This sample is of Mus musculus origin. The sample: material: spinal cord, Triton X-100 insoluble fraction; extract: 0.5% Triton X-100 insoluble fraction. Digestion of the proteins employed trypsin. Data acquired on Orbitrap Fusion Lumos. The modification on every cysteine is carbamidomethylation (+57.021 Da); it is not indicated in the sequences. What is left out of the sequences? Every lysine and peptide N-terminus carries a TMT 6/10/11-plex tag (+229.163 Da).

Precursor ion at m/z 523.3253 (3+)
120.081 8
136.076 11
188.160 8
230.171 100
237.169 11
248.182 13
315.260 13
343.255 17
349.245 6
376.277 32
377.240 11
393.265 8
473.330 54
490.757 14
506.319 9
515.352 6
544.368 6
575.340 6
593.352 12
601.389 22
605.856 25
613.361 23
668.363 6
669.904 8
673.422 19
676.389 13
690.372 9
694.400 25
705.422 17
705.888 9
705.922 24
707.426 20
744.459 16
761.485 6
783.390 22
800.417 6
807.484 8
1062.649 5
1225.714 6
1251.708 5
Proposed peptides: {"IYSTLAGTRK": "near certain"}
PTMs: only the fixed ones | Calculated mass: 1566.9499 Da | Precursor mass error: +2.6 ppm | Matched intensity: 51% | Backbone bonds with an ion: 6 of 9 | Protein match: Electrogenic aspartate/glutamate antiporter SLC25A12, mitochondrial (Slc25a12, Q8BH59) | Position in protein: 235-244 | Organism: Mus musculus | Order not shown by the fragments: A6-R9
Peak labels:
mz,ion
136.076,imm Y
230.171,tag ion
315.260,a1
343.255,b1
376.277,y1
506.319,b2
515.352,y2-NH3
575.340,b3-H2O
593.352,b3
613.361,y9 2+
673.422,y4-NH3
676.389,b4-H2O
694.400,b4
744.459,y5-NH3
761.485,y5
807.484,b5
1062.649,y8
1225.714,y9